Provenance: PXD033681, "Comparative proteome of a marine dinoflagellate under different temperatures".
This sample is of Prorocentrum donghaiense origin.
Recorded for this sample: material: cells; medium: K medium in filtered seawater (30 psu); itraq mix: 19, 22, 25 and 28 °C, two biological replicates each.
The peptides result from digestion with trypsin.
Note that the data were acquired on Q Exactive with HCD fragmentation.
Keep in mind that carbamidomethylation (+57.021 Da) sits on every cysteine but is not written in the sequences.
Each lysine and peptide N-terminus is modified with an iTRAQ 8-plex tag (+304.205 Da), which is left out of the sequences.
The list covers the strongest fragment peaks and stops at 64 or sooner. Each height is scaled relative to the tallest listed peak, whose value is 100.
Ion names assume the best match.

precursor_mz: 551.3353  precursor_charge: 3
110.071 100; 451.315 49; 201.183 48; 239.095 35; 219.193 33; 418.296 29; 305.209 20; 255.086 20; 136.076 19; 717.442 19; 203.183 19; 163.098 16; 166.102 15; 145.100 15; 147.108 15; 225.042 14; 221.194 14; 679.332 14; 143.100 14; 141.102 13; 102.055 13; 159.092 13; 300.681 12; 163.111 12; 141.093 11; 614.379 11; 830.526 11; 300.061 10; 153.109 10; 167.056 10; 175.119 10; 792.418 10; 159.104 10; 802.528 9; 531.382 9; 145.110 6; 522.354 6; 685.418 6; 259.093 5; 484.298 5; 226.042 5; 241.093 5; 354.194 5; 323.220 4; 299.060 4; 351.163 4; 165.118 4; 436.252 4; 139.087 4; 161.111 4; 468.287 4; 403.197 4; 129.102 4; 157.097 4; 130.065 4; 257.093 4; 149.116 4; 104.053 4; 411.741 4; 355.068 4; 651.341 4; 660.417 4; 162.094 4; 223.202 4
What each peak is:
immonium E 102.06
immonium H 110.07
immonium Y 136.08
tag ion 305.21
y4^2+ 411.74
b1 418.30
y1 451.32
y5^2+ 468.29
b6^2+ 484.30
b2 531.38
y2 614.38
b3 660.42
y3 685.42
b4 717.44
a5 802.53
b5 830.53
Peptide candidates: {"ILEGLHAYK": "high"}
Precursor mass error: -4.7 ppm
Share of listed intensity explained: 39%
Backbone bonds with an ion: 8 of 8
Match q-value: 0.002